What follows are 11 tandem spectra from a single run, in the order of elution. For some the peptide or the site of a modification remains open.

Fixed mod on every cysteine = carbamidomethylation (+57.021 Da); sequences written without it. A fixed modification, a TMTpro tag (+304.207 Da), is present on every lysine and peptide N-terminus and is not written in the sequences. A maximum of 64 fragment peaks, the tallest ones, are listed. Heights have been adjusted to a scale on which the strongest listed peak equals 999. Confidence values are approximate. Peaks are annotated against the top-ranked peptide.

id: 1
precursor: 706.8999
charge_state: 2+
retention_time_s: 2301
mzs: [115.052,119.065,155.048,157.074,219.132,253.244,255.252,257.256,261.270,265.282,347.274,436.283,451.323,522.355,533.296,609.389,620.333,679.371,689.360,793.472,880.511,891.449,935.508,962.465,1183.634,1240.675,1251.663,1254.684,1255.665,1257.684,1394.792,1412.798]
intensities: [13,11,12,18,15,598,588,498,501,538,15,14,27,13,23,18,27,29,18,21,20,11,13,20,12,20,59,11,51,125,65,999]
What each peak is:
451.32	y1
522.36	y2
533.30	b3
609.39	y3
620.33	b4
689.36	b5-H2O
793.47	y5
880.51	y6
891.45	b7
1412.80	precursor
First choice: GGNSSPSAK (confidence 0.85) or other (confidence 0.15)

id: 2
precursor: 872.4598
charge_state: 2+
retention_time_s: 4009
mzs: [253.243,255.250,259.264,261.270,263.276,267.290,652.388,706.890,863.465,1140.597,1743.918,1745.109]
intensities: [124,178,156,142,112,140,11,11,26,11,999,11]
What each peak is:
652.39	y4
863.47	precursor-H2O++
1140.60	y9
1743.92	precursor
First choice: SPDGSLCASGGK (confidence 0.60) or other (confidence 0.40)

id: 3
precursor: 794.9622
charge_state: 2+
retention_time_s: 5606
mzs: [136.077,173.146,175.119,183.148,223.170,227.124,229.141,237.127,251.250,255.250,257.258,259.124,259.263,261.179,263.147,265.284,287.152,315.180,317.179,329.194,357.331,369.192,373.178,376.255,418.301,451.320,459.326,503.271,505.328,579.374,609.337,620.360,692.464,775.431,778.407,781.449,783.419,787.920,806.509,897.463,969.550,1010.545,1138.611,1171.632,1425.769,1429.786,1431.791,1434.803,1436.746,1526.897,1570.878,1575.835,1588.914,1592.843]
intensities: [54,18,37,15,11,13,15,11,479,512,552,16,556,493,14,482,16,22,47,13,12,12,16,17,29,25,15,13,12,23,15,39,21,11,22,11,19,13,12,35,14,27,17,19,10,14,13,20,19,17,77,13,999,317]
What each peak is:
136.08	Y immonium
418.30	b1
451.32	y1
505.33	b2
579.37	y2
620.36	b3
692.46	y3
783.42	b4
806.51	y4
897.46	b5
969.55	y5
1010.55	b6
1138.61	b7
1171.63	y7
1588.91	precursor
First choice: LSDYNIQK (confidence 0.85) or other (confidence 0.15)

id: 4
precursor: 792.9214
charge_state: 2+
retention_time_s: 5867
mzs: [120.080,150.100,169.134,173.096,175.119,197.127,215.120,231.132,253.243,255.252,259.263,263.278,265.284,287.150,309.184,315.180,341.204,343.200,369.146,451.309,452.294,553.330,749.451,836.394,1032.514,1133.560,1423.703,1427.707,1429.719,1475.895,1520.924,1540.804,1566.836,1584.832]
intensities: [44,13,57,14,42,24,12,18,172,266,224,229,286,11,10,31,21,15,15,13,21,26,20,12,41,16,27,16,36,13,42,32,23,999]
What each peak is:
120.08	F immonium
175.12	y1
553.33	b2
749.45	b4
836.39	y7
1032.51	y9
1133.56	y10
1584.83	precursor
First choice: FTPVCTTELGR (confidence 0.85) or other (confidence 0.15)

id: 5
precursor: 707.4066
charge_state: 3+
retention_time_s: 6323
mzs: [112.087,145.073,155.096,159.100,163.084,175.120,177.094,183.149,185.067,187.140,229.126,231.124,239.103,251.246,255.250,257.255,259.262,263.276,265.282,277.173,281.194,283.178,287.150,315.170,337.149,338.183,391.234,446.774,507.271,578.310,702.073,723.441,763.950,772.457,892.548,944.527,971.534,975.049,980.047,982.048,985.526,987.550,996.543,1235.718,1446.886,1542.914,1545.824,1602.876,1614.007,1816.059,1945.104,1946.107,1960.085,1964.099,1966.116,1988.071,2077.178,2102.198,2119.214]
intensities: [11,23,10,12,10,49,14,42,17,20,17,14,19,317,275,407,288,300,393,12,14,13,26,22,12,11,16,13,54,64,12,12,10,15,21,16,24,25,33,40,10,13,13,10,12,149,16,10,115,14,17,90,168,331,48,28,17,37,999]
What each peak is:
112.09	R-NH3 immonium
175.12	y1
446.77	y5++
507.27	b2
578.31	b3
723.44	y10++
892.55	y5
1235.72	y8
1542.91	y11
1946.11	b13
First choice: SDAPPLTLEGIKDR (confidence 0.60) or other (confidence 0.40)

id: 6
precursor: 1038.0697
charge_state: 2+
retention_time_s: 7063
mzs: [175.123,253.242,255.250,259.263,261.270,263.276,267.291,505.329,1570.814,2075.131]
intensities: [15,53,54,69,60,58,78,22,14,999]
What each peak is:
505.33	b2
1570.81	y16
2075.13	precursor
First choice: SIPGPGSLEVSGTDSIVR (confidence 0.60) or other (confidence 0.40)

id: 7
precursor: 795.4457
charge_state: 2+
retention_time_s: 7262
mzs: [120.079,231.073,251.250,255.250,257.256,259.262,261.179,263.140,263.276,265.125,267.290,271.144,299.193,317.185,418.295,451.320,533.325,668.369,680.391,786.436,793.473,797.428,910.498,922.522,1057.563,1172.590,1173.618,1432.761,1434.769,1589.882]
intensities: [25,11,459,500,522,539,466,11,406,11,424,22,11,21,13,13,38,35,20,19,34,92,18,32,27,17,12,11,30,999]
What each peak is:
120.08	F immonium
418.30	b1
451.32	y1
533.33	b2
668.37	y3
680.39	b3
786.44	precursor-H2O++
793.47	b4
910.50	y5
922.52	b5
1057.56	y6
1172.59	y7
1589.88	precursor
First choice: IDFLECGK (confidence 0.85) or other (confidence 0.15)

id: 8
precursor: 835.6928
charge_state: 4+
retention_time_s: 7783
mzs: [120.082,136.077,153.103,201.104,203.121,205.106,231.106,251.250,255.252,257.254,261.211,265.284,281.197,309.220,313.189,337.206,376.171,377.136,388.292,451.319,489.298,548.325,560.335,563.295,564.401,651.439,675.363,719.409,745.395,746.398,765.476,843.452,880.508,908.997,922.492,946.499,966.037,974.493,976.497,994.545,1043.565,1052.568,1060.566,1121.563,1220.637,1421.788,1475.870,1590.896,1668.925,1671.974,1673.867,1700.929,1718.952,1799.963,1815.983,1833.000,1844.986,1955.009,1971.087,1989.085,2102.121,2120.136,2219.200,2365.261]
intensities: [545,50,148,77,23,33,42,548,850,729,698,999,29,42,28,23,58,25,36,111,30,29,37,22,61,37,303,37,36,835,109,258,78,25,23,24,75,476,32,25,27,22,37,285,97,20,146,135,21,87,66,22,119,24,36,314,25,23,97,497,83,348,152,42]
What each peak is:
120.08	F immonium
136.08	Y immonium
376.17	internal PMF
451.32	y1
489.30	b2
560.34	b3
564.40	y2
651.44	y3
675.36	b4
746.40	b5
765.48	y4
843.45	b6
880.51	y5
946.50	a7
974.49	b7
1043.57	y6
1060.57	y13++
1121.56	b8
1220.64	b9
1475.87	y7
1590.90	y8
1700.93	y9-H2O
1718.95	y9
1815.98	y10-NH3
1833.00	y10
1971.09	y12-H2O
1989.09	y12
2102.12	y13-H2O
2120.14	y13
2219.20	y14
First choice: PSADAPMFVMGVNQDKYDNSLK (confidence 0.99)

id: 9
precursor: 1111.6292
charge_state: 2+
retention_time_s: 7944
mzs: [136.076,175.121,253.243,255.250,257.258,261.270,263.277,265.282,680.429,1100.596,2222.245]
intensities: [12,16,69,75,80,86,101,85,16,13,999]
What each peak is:
136.08	Y immonium
175.12	y1
680.43	b3
1100.60	b6
2222.25	precursor
First choice: YLVYQEPIPTAQLVQR (confidence 0.60) or other (confidence 0.40)

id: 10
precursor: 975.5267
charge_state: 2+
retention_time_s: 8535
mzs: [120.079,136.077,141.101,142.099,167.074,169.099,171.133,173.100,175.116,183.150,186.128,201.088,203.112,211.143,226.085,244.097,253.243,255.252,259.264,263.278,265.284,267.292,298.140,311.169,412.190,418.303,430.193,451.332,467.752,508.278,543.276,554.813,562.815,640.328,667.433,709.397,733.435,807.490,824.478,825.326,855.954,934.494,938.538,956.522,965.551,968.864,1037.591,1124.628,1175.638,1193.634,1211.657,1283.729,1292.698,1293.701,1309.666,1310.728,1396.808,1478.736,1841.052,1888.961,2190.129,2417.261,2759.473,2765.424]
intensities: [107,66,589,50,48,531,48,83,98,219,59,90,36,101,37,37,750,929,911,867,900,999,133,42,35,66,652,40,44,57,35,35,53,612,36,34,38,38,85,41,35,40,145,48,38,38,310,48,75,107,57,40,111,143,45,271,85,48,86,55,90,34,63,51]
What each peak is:
120.08	F immonium
298.14	internal PAE
418.30	b1
430.19	y4
508.28	internal PLPAE
543.28	y5
640.33	y6
824.48	b5
938.54	b6
1037.59	b7
1124.63	b8
1193.63	b9-H2O
1211.66	b9
1293.70	b10-NH3
1310.73	b10
First choice: IFTASNVSSVPLPAEN (confidence 0.99)

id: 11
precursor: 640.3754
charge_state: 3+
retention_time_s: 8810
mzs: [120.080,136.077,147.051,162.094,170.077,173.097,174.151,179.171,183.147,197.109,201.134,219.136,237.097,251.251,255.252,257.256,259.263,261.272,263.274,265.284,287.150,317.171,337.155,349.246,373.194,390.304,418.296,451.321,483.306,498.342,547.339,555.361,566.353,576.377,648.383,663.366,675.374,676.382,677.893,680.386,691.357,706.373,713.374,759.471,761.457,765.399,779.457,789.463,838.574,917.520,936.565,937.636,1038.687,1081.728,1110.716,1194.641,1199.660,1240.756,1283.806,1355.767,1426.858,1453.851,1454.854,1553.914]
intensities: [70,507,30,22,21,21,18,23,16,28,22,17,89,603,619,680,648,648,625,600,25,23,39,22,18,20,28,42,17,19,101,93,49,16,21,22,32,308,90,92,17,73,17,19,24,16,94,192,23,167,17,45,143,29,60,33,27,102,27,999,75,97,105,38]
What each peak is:
136.08	Y immonium
555.36	b5++
838.57	b2
937.64	b3
1038.69	b4
1240.76	b6
1355.77	b7
1426.86	a8
1454.85	b8
1553.91	b9
First choice: KTVTAMDVVYAL (confidence 0.98)

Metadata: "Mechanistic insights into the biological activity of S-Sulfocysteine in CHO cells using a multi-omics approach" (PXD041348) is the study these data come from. Source organism: Cricetulus griseus. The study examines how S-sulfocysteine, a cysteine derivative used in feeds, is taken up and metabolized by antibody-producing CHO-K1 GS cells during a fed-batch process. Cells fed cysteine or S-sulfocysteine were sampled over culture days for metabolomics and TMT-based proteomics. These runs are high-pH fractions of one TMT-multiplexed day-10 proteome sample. Recorded for this sample: run type: fraction series; strain: CHO-K1 GS; material: cells; extract: tryptic peptides, high pH reversed-phase fraction; fraction: fraction 3. The digest was prepared with trypsin. The experiment used timsTOF Pro as its mass spectrometer.